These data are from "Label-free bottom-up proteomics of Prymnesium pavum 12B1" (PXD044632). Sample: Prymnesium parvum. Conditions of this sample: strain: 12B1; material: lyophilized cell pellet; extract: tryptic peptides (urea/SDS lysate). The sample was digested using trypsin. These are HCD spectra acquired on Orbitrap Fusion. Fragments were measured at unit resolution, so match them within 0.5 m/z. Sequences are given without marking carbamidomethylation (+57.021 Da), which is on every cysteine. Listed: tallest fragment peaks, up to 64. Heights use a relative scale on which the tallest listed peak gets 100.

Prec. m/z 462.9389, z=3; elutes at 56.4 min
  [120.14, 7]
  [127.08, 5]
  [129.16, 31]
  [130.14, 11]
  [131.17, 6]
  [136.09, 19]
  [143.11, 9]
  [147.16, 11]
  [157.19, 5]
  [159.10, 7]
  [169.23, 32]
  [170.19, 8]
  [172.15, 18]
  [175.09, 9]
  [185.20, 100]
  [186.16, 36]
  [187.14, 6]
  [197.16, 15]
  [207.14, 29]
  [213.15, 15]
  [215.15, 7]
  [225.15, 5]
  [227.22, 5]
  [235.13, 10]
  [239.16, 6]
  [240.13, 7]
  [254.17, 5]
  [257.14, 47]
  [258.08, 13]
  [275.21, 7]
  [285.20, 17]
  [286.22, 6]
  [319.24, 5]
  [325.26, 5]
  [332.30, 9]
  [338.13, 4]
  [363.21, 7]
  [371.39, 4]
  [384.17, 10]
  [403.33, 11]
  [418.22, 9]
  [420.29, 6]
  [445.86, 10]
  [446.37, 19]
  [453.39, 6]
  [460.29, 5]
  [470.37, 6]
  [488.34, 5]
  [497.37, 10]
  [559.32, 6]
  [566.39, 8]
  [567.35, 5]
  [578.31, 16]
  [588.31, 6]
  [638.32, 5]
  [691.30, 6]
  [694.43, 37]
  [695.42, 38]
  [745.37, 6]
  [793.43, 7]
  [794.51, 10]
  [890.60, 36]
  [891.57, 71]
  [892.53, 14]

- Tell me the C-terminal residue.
  K, lysine.

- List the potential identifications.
  VIGGGLPVGAYAGKK (99%)

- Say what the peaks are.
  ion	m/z
y1	147.16
y2	275.21
y3	332.30
y4	403.33
y5	566.39
y6^2	319.24
y7	694.43
y8	793.43
y9	890.60
y9^2	445.86
y12^2	559.32
b2	213.15
b5	384.17
b6	497.37
y1-H2O	129.16
a2	185.20
Y immonium	136.09

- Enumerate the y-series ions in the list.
  y1, y2, y3, y4, y5, y6, y7, y8, y9 and y12.

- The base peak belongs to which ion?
  Ion: a2. m/z: 185.20. Corresponds to the first 2 residues (VI), charge 1+, minus CO.